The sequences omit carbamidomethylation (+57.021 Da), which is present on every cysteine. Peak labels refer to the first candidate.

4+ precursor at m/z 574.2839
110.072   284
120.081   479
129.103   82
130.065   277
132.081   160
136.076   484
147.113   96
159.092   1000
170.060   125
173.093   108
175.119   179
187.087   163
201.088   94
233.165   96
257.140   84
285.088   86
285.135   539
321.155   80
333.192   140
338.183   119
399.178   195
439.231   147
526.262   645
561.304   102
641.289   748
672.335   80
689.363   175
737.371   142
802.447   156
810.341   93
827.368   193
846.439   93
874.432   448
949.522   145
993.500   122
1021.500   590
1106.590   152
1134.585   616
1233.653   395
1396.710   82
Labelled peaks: 175.12 y1, 338.18 y2, 439.23 y3, 526.26 y4, 641.29 y5, 827.37 y6, 285.14 b2, 399.18 b3, 737.37 b6, 874.43 b7, 1021.50 b8, 1134.59 b9, 1233.65 b10, 1396.71 b11, 321.16 y2-NH3, 810.34 y6-NH3, 257.14 a2, 846.44 a7, 993.50 a8, 1106.59 a9, 110.07 H immonium, 120.08 F immonium, 136.08 Y immonium, 159.09 W immonium
Candidate: FHNPQIHFLVYAWDSTYR
Confidence: 99%
Mods: none
Monoisotopic mass: 2293.1069 Da
Backbone bonds with an ion: 14 of 17
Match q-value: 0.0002
Taxon: Homo sapiens

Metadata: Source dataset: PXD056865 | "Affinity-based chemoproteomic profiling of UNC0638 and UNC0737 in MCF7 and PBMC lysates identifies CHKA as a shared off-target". The sample originates from Homo sapiens. Recorded for this sample: strain: MCF7; material: whole cell lysate; extract: affinity pull-down on immobilised UNC0965 (biotinylated UNC0638). Proteolysis was carried out with trypsin. Data were collected on Q Exactive. Fragment peaks have been charge-reduced to 1+ wherever their charge could be determined.